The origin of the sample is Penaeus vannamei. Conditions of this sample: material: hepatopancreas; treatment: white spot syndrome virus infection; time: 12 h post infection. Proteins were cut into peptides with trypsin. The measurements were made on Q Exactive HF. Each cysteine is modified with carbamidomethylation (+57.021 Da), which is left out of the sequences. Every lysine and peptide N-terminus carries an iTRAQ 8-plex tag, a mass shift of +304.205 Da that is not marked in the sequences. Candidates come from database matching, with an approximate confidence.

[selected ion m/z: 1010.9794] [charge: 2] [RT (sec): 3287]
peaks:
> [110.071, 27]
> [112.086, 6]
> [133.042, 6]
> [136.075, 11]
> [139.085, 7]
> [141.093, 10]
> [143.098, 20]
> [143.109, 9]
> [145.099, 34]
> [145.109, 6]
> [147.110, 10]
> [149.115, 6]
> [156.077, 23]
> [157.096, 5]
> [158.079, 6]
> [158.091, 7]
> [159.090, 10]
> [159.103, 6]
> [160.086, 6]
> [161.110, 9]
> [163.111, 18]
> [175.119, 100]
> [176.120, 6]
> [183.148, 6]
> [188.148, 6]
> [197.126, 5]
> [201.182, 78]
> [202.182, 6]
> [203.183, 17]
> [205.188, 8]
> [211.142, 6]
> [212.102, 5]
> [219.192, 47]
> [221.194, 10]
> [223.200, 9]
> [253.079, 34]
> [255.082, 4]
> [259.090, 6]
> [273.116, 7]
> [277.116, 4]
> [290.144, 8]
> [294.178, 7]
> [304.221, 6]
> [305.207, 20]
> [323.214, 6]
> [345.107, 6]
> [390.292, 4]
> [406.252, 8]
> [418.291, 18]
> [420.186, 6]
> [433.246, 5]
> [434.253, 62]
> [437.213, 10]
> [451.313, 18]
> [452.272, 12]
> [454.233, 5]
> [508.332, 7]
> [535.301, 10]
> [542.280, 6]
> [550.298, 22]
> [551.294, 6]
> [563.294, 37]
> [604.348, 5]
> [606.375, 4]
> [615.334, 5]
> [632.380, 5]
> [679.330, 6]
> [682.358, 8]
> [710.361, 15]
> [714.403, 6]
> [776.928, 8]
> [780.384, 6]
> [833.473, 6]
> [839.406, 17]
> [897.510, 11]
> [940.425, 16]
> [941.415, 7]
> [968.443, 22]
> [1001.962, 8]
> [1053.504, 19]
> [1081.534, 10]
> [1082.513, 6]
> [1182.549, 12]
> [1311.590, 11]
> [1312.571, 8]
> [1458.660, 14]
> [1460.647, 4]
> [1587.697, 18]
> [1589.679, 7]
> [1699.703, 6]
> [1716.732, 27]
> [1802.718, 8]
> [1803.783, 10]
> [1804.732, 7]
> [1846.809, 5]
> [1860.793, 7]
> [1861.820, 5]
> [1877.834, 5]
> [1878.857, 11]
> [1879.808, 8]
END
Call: EEFEELCTELFDR, probability 0.99
Elemental formula: C81[13C]7H133N20[15N]O31S
Monoisotopic mass: 2019.9402 Da
Explained intensity: 38%
Bond coverage: 12 of 12
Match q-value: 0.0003
Organism: Penaeus vannamei
Measured neutral mass: 2019.944 Da
Order taken from the database: none
Fragment annotation:
  112.086 immonium R-NH3
  133.042 immonium C(cam)
  158.091 y1-NH3
  175.119 y1
  176.120 y1 isotope
  273.116 y2-NH3
  290.144 y2
  420.186 y3-NH3
  434.253 b1
  437.213 y3
  535.301 a2
  550.298 y4
  563.294 b2
  679.330 y5
  682.358 a3
  710.361 b3
  780.384 y6
  839.406 b4
  940.425 y7
  968.443 b5
  1001.962 precursor-H2O²⁺
  1053.504 y8
  1081.534 b6
  1182.549 y9
  1311.590 y10
  1458.660 y11
  1587.697 y12
  1846.809 b12